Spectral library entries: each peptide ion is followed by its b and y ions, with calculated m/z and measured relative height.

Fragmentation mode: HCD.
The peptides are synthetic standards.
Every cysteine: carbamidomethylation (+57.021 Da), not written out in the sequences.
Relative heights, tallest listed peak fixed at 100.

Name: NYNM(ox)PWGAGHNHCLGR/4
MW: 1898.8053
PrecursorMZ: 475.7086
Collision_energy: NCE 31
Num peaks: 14
175.12 73 y1+
232.14 55 y2+
278.11 100 b2+
341.16 13 y9+++
345.22 39 y3+
360.17 90 y10+++
392.16 38 b3+
422.20 23 y11+++
475.72 42 y8++
539.19 50 b4+
539.75 82 y10++
879.35 9 b7+
950.44 40 y8+
1078.50 3 y10+

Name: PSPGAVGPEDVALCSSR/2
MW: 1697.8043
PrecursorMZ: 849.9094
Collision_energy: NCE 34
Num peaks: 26
175.12 14 y1+
185.09 6 b2+
339.17 4 b4+
349.18 4 y3+
410.20 8 b5+
509.21 6 y4+
509.27 6 b6+
566.29 2 b7+
567.27 3 y10++
595.78 4 y11++
622.30 5 y5+
693.33 11 y6+
757.87 40 y15++
792.39 17 b9+
792.40 17 y7+
801.38 3 y16++
907.42 9 b10+
907.43 9 y8+
1036.47 3 y9+
1133.53 39 y10+
1190.55 100 y11+
1289.62 28 y12+
1360.65 5 y13+
1417.67 6 y14+
1514.73 8 y15+
1601.76 2 y16+

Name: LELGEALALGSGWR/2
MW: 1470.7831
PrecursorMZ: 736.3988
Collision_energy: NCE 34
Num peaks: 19
175.12 21 y1+
243.13 86 b2+
356.22 6 b3+
361.20 5 y2+
413.24 6 b4+
418.22 7 y3+
505.25 11 y4+
542.28 2 b5+
562.27 67 y5+
613.32 7 b6+
675.36 54 y6+
746.39 97 y7+
797.44 3 b8+
859.48 71 y8+
930.52 73 y9+
1059.56 25 y10+
1116.58 100 y11+
1229.66 60 y12+
1358.71 5 y13+

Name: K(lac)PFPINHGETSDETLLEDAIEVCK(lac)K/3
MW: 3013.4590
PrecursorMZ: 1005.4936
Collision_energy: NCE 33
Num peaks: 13
147.11 25 y1+
298.18 45 b2+
347.23 61 y2+
445.24 100 b3+
546.78 15 b9++
698.33 85 b12++
762.85 44 b13++
813.38 65 b14++
869.92 23 b15++
926.46 16 b16++
1048.49 20 b18++
1395.65 16 b12+
1738.83 17 b15+

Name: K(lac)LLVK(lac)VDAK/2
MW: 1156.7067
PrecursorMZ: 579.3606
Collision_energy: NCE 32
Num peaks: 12
147.11 100 y1+
218.15 25 y2+
314.21 44 b2+
333.18 19 y3+
413.28 13 b6++
427.29 22 b3+
432.25 6 y4+
526.36 4 b4+
632.36 24 y5+
731.43 24 y6+
844.51 48 y7+
957.60 13 y8+

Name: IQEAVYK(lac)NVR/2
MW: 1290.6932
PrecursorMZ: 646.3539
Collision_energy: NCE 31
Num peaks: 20
175.12 62 y1+
242.15 67 b2+
274.19 13 y2+
371.19 18 b3+
376.21 2 y5++
388.23 5 y3+
425.74 1 y6++
442.23 20 b4+
525.78 1 y8++
541.30 4 b5+
559.30 27 b9++
588.35 24 y4+
751.41 61 y5+
850.48 30 y6+
904.48 4 b7+
921.52 47 y7+
1018.52 15 b8+
1050.56 100 y8+
1117.59 3 b9+
1178.62 4 y9+